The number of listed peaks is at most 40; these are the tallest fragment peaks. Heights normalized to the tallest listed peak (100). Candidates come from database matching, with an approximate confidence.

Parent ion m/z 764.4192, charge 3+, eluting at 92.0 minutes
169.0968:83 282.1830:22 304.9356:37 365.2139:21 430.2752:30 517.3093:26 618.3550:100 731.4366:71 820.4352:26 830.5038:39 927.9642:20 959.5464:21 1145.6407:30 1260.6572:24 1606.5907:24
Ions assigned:
y4 430.2752
y5 +S 517.3093
y6 +T 618.3550
y7 +I 731.4366
y8 +V 830.5038
y9 +E 959.5464
y10 +W 1145.6407
y11 +D 1260.6572
y14^2 +IEH 820.4352
internal PA 169.0968
internal PAL 282.1830
Ranked matches:
#1 GVPALTIIEHDWEVITSGVVR 90%
Modifications: none
Calculated monoisotopic mass: 2290.2321 Da
Matched intensity: 82%
Bonds covered: 9 of 20
Protein match: Carboxylic ester hydrolase (DPMN_140270, A0A9D4G7A5)
Protein's organism: Dreissena polymorpha

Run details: The sample comes from Dreissena polymorpha. The protease used was trypsin. The instrument used was Q Exactive HF.